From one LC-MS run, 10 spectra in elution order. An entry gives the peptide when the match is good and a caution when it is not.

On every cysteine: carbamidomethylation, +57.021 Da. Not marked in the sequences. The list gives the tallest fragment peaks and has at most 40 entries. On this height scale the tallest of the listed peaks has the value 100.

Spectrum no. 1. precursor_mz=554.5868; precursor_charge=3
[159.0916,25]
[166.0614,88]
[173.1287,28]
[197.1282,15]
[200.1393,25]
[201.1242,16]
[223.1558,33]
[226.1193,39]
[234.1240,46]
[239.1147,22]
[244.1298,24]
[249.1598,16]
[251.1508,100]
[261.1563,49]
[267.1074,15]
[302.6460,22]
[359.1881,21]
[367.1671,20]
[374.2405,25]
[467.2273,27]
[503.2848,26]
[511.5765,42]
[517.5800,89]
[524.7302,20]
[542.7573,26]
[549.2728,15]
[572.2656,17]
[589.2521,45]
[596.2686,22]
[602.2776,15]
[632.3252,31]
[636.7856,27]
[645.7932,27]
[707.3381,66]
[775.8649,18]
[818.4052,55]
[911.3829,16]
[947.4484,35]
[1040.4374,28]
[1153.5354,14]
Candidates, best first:
* NEDSSNIHFDENIK (toss-up, 60%)
Interpreted peaks: 374.2405 -> y(3); 503.2848 -> y(4)

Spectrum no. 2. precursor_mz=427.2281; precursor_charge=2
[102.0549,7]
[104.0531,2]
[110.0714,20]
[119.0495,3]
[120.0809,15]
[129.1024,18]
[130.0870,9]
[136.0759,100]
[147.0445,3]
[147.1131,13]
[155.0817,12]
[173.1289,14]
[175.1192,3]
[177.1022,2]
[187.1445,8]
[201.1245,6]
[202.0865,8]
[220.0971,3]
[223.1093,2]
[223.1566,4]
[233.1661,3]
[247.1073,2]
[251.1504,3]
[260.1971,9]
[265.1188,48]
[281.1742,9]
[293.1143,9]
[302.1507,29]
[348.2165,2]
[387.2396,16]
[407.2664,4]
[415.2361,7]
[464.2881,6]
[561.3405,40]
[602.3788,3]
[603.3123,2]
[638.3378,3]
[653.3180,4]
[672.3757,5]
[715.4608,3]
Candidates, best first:
* YEPGFIK (near certain, 99%)
Cleavages seen: 5 of 6
Order not fixed by the main ion series: Y1-E2
Interpreted peaks: 147.1131 -> y(1); 260.1971 -> y(2); 407.2664 -> y(3); 464.2881 -> y(4); 561.3405 -> y(5); 281.1742 -> y(5)^2; 293.1143 -> b(2); 129.1024 -> y(1)-H2O; 130.0870 -> y(1)-NH3; 672.3757 -> y(6)-H2O; 265.1188 -> a(2); 155.0817 -> int PG; 302.1507 -> int PGF; 415.2361 -> int PGFI; 102.0549 -> immonium E; 120.0809 -> immonium F; 136.0759 -> immonium Y

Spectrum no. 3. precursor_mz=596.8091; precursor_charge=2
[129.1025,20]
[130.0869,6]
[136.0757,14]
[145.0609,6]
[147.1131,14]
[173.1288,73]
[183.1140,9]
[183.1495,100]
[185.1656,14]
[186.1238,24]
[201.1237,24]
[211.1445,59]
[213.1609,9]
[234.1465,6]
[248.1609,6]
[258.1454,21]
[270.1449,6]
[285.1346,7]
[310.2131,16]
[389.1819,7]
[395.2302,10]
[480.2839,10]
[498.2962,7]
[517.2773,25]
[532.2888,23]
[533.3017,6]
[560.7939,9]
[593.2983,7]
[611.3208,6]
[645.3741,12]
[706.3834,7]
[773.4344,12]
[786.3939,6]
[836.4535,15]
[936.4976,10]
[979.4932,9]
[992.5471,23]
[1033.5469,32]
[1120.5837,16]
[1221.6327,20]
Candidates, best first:
* NVCIISLMDK (very likely, 90%)
Cleavages seen: 4 of 9
Order not fixed by the main ion series: N1-V2, C3-I4, S6-D9
Interpreted peaks: 147.1131 -> y(1); 593.2983 -> y(5); 706.3834 -> y(6); 979.4932 -> y(8); 129.1025 -> y(1)-H2O; 130.0869 -> y(1)-NH3; 186.1238 -> a(2)
Looks chimeric with: SGIPIVTSPYQIHFTK, 3+, precursor 596.66. Ions: 145.0609 -> b(2); 248.1609 -> y(2); 258.1454 -> b(3); 395.2302 -> y(3); 532.2888 -> y(4); 645.3741 -> y(5); 773.4344 -> y(6); 936.4976 -> y(7); 1033.5469 -> y(8); 1120.5837 -> y(9); 1221.6327 -> y(10)

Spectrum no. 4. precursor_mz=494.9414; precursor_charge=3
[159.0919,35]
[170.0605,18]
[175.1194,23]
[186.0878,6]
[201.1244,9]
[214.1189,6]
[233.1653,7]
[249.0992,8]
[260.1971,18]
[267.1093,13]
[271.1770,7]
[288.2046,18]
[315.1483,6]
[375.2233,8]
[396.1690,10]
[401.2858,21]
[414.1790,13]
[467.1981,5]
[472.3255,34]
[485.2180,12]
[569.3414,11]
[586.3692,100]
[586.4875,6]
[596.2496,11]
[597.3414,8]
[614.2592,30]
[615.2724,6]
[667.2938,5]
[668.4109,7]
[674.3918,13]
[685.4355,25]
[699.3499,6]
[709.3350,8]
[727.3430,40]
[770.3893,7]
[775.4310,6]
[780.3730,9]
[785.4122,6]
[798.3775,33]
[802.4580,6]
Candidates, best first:
* EHFAELAVNAILR (near certain, 99%)
Cleavages seen: 11 of 12
Order not fixed by the main ion series: E1-H2
Interpreted peaks: 175.1194 -> y(1); 288.2046 -> y(2); 401.2858 -> y(3); 472.3255 -> y(4); 586.3692 -> y(5); 685.4355 -> y(6); 267.1093 -> b(2); 414.1790 -> b(3); 485.2180 -> b(4); 614.2592 -> b(5); 727.3430 -> b(6); 798.3775 -> b(7); 271.1770 -> y(2)-NH3; 569.3414 -> y(5)-NH3; 668.4109 -> y(6)-NH3; 249.0992 -> b(2)-H2O; 396.1690 -> b(3)-H2O; 596.2496 -> b(5)-H2O; 709.3350 -> b(6)-H2O; 780.3730 -> b(7)-H2O; 699.3499 -> a(6); 770.3893 -> a(7); 186.0878 -> int NA; 214.1189 -> int VN

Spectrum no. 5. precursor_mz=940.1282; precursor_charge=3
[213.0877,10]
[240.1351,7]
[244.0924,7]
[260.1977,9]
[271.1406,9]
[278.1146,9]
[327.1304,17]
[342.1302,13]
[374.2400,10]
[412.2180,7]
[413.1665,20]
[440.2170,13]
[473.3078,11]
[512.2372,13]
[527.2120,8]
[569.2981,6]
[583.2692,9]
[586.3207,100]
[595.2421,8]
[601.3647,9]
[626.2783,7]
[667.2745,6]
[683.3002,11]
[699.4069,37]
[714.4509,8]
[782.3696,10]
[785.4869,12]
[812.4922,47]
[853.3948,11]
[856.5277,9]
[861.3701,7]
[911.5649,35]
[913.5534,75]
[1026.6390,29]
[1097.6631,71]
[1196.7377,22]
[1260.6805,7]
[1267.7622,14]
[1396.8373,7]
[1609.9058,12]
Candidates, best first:
* EKNENSIGNAEEENYWVLLPDNLK (very likely, 90%)
Cleavages seen: 7 of 23
Order not fixed by the main ion series: E1-Y15, P20-D21, L23-K24
Interpreted peaks: 260.1977 -> y(2); 374.2400 -> y(3); 586.3207 -> y(5); 699.4069 -> y(6); 812.4922 -> y(7); 911.5649 -> y(8); 861.3701 -> b(15)^2; 569.2981 -> y(5)-NH3; 240.1351 -> b(2)-H2O; 327.1304 -> int PDN; 440.2170 -> int LPDN

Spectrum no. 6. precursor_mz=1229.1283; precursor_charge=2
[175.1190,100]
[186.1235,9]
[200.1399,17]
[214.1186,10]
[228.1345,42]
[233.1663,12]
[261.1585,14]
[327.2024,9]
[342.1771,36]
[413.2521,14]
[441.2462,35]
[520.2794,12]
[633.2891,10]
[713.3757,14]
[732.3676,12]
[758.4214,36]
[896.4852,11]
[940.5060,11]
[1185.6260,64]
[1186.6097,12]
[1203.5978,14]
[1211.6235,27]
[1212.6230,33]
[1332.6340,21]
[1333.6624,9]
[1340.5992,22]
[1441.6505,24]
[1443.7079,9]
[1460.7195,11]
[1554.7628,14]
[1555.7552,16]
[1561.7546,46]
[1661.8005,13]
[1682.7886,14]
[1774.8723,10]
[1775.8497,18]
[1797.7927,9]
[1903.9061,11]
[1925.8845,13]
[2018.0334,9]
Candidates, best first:
* NINVLENVTQEDVNNQLEMLK (near certain, 99%)
Cleavages seen: 8 of 20
Order not fixed by the main ion series: N1-I2, N7-V8, T9-E11, D12-L17, E18-K21
Interpreted peaks: 520.2794 -> y(4); 1203.5978 -> y(10); 1561.7546 -> y(13); 1774.8723 -> y(15); 1903.9061 -> y(16); 228.1345 -> b(2); 342.1771 -> b(3); 441.2462 -> b(4); 896.4852 -> b(8); 200.1399 -> a(2); 413.2521 -> a(4); 327.2024 -> int INV

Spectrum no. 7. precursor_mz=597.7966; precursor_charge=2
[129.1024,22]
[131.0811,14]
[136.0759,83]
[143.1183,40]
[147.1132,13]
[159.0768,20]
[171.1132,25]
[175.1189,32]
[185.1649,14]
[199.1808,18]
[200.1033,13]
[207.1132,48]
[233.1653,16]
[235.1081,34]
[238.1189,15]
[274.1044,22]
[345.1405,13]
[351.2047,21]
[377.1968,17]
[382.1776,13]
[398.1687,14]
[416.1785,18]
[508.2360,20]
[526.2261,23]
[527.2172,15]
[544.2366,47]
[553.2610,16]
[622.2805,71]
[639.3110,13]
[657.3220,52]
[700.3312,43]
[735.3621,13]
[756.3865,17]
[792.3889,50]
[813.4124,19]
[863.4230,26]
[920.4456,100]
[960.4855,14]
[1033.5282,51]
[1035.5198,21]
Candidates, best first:
* YAFLFSDFGK (near certain, 99%)
Cleavages seen: 6 of 9
Order not fixed by the main ion series: Y1-A2, S6-D7, F8-G9
Interpreted peaks: 147.1132 -> y(1); 351.2047 -> y(3); 553.2610 -> y(5); 700.3312 -> y(6); 813.4124 -> y(7); 960.4855 -> y(8); 235.1081 -> b(2); 382.1776 -> b(3); 129.1024 -> y(1)-H2O; 207.1132 -> a(2); 136.0759 -> immonium Y
Looks chimeric with: TGDAAQIVIGAGINMAMR, 3+, precursor 596.98. Ions: 159.0768 -> b(2); 175.1189 -> y(1); 274.1044 -> b(3); 345.1405 -> b(4); 377.1968 -> y(3); 416.1785 -> b(5); 508.2360 -> y(4); 544.2366 -> b(6); 622.2805 -> y(5); 657.3220 -> b(7); 735.3621 -> y(6); 756.3865 -> b(8); 792.3889 -> y(7); 863.4230 -> y(8); 920.4456 -> y(9); 1033.5282 -> y(10)

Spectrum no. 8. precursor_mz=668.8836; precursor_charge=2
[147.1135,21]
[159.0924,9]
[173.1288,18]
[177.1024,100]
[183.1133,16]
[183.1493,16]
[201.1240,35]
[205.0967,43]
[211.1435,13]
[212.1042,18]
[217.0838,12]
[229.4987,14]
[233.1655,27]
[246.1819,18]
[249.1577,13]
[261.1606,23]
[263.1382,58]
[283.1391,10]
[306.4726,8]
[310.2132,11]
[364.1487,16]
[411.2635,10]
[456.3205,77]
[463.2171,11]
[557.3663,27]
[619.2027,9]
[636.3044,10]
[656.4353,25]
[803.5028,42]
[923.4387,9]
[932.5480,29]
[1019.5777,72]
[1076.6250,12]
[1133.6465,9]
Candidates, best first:
* GFLSEFVTPIVK (near certain, 99%)
Cleavages seen: 9 of 11
Order not fixed by the main ion series: G1-F2, P9-I10
Interpreted peaks: 147.1135 -> y(1); 246.1819 -> y(2); 456.3205 -> y(4); 557.3663 -> y(5); 656.4353 -> y(6); 803.5028 -> y(7); 932.5480 -> y(8); 1019.5777 -> y(9); 205.0967 -> b(2); 177.1024 -> a(2); 173.1288 -> int LS-CO; 183.1133 -> int LS-H2O; 183.1493 -> int PI-CO; 201.1240 -> int LS; 211.1435 -> int PI; 217.0838 -> int SE; 233.1655 -> int FL-CO; 261.1606 -> int FL; 310.2132 -> int PIV; 364.1487 -> int SEF; 411.2635 -> int VTPI; 463.2171 -> int SEFV

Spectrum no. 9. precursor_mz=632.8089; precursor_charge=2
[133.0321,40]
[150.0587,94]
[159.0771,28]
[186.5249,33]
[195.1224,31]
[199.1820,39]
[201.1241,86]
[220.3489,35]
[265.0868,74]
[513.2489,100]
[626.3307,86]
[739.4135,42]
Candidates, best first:
* DIFHLINFDM (near certain, 99%)
Cleavages seen: 5 of 9
Order not fixed by the main ion series: D1-H4, N7-F8
Interpreted peaks: 150.0587 -> y(1); 265.0868 -> y(2); 513.2489 -> b(4); 626.3307 -> b(5); 739.4135 -> b(6); 201.1241 -> a(2)

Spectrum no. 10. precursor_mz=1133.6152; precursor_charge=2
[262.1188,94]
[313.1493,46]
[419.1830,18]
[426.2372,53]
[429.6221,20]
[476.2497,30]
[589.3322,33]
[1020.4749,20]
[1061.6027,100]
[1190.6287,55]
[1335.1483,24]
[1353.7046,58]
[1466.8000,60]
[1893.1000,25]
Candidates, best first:
* FNIPTNILYEPIYVLSGGQK (very likely, 90%)
Cleavages seen: 7 of 19
Order not fixed by the main ion series: F1-N2, I3-I7, P11-V14, S16-K20
Interpreted peaks: 476.2497 -> y(5); 589.3322 -> y(6); 1061.6027 -> y(10); 1190.6287 -> y(11); 1353.7046 -> y(12); 1466.8000 -> y(13); 262.1188 -> b(2); 313.1493 -> int PTN; 426.2372 -> int NIPT

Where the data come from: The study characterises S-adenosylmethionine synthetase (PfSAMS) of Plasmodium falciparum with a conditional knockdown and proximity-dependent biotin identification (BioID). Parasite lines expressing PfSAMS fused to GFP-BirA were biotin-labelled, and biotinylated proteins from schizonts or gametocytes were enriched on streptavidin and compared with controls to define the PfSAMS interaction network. For digestion, trypsin was used. Fragmentation mode: HCD.